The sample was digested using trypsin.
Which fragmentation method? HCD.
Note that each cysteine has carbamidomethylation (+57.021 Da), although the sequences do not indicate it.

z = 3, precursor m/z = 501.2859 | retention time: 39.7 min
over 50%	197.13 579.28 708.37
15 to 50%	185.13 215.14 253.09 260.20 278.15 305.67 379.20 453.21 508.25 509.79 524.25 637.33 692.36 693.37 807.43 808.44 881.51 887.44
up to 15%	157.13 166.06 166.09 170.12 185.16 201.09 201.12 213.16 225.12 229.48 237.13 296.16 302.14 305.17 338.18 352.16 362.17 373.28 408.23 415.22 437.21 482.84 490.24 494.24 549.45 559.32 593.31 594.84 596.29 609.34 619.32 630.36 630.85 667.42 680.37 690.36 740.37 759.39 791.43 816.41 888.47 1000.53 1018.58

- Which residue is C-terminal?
  K = lysine.

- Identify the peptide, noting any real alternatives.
  EIAAVHDVFFLIK (confidence 99%)

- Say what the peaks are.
  - a2, 215.14
- b2-H2O, 225.12
- y2, 260.20
- b3-H2O, 296.16
- int. VHD, 352.16
- int. DVF, 362.17
- y3, 373.28
- y8^2, 509.79
- y9^2, 559.32
- y10^2, 594.84
- y11^2, 630.36
- y5, 667.42
- y7, 881.51
- y8, 1018.58
Likely also present: SLHDALAVLAETMK, charge 3, m/z 500.27; its peaks: b2 201.12, y2 278.15, b3 338.18, y3 379.20, b4 453.21, y4 508.25, b5 524.25, y5 579.28, b6 637.33, y6 692.36, b7 708.37, y7 791.43, b8 807.43